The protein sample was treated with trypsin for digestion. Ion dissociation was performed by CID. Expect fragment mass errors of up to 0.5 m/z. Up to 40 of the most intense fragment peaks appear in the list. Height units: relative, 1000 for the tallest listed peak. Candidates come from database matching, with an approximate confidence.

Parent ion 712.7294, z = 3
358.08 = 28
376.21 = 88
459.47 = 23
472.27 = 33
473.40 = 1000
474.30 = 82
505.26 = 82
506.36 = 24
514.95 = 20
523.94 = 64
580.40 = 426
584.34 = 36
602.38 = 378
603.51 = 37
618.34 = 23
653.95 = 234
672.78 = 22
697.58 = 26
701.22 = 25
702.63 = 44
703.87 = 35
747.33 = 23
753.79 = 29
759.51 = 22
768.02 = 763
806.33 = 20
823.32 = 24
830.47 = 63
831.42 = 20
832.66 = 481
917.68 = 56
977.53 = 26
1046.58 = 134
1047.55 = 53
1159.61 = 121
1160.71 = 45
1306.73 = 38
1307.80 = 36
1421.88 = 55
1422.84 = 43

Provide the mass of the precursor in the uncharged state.
That works out to 2135.166 Da: (m/z − 1.00728) × 3.

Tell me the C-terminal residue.
Lysine [K].

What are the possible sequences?
* [TMT6plex]-LLDNTMEIFDIEPK[TMT6plex], 0.99

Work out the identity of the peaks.
376.21 [y(1)+], 473.40 [y(2)+], 474.30 [y(2)+ isotope], 514.95 [b(7)-H2O++], 523.94 [b(7)++], 580.40 [b(8)++], 584.34 [y(3)-H2O+], 602.38 [y(3)+], 603.51 [y(3)+ isotope], 653.95 [b(9)++], 768.02 [b(11)++], 830.47 [y(5)+], 831.42 [y(5)+ isotope], 832.66 [b(12)++], 917.68 [b(6)+], 977.53 [y(6)+], 1046.58 [b(7)+], 1047.55 [b(7)+ isotope], 1159.61 [b(8)+], 1160.71 [b(8)+ isotope], 1306.73 [b(9)+], 1307.80 [b(9)+ isotope], 1421.88 [b(10)+], 1422.84 [b(10)+ isotope]

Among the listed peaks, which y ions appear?
y1, y2, y3, y5 and y6.